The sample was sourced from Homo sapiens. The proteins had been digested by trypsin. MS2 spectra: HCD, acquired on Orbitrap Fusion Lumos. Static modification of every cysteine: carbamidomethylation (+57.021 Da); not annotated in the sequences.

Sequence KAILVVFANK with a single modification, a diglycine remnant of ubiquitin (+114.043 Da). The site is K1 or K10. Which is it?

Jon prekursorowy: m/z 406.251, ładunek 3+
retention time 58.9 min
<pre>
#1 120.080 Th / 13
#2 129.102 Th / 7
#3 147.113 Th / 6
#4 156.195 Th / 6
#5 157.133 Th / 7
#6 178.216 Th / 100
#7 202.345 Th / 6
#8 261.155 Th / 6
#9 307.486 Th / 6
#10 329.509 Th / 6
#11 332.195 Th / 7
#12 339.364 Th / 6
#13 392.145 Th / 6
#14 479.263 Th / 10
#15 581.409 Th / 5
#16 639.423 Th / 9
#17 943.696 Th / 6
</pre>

The ion evidence from y3 at 332.195, y4 at 479.263 and b5 at 639.423 matches a modified K1 and not a modification on K10. Modification site K1, peptide K(gg)AILVVFANK.

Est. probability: 0.99
Fragment annotation: {"y1": 147.113, "y2": 261.155, "y3": 332.195, "y4": 479.263, "b5": 639.423, "y1-H2O": 129.102, "Imm-F": 120.080}